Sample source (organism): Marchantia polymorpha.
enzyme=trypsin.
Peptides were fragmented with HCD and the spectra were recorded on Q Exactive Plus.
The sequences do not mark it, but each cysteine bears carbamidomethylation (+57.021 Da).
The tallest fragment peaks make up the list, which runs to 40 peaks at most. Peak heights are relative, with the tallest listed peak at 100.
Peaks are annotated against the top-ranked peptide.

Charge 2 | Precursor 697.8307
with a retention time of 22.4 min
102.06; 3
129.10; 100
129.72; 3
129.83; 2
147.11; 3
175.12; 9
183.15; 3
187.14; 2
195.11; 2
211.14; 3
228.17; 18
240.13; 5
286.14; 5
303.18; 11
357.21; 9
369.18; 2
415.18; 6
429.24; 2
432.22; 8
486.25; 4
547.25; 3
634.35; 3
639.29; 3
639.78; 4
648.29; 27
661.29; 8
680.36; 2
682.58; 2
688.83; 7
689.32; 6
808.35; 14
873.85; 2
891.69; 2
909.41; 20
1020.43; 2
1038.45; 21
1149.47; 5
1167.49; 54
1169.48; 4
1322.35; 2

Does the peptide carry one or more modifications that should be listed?
Negative.

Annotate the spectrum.
- y1, 175.12
- y2, 303.18
- y3, 432.22
- y4, 547.25
- y5, 661.29
- y6, 808.35
- y7, 909.41
- y8, 1038.45
- y9, 1167.49
- y10++, 648.29
- b2, 228.17
- b3, 357.21
- b4, 486.25
- y8-H2O, 1020.43
- y9-H2O, 1149.47
- y10-H2O++, 639.29
- y10-NH3++, 639.78
- b2-NH3, 211.14
- p-H2O++, 688.83
- p-NH3++, 689.32
- Imm-E, 102.06

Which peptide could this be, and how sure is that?
VKEETFNDEQR [99%]

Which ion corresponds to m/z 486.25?
At m/z 486.25: b4, corresponding to the first 4 residues (VKEE), charge 1+.